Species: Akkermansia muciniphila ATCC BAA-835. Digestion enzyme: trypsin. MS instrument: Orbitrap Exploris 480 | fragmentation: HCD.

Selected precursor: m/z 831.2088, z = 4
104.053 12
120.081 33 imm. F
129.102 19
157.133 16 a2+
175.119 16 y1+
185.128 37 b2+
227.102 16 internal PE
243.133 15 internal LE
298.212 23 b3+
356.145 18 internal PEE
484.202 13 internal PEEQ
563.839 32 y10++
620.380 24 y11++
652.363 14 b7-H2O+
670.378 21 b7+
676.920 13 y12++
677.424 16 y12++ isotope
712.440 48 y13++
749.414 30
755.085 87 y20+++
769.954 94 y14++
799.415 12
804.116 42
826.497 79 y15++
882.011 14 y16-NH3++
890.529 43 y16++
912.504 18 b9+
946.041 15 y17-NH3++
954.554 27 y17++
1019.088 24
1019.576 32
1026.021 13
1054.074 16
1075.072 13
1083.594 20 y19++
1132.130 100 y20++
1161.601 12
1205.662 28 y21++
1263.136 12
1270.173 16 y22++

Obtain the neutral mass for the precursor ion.
3320.806 Da; that is (m/z − 1.00728) times 4.

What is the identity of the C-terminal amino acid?
Arginine (R)

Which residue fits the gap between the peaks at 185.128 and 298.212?
The gap amounts to 113.084; the matching residue is leucine or isoleucine (L/I) at residue mass 113.084.

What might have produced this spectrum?
#1 LALAETALEFPEEQQLDAILPTKAVGELRR 0.99

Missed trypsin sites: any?
2, on the C-terminal side of K23 and R29.

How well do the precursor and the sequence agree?
Referenced to the computed m/z of 831.2068, the error is +2.4 ppm.

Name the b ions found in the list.
b2, b3, b7 and b9.

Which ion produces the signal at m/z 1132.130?
The peak at m/z 1132.130 is the ion y20++, which here means the last 20 residues (PEEQQLDAILPTKAVGELRR), charge 2+.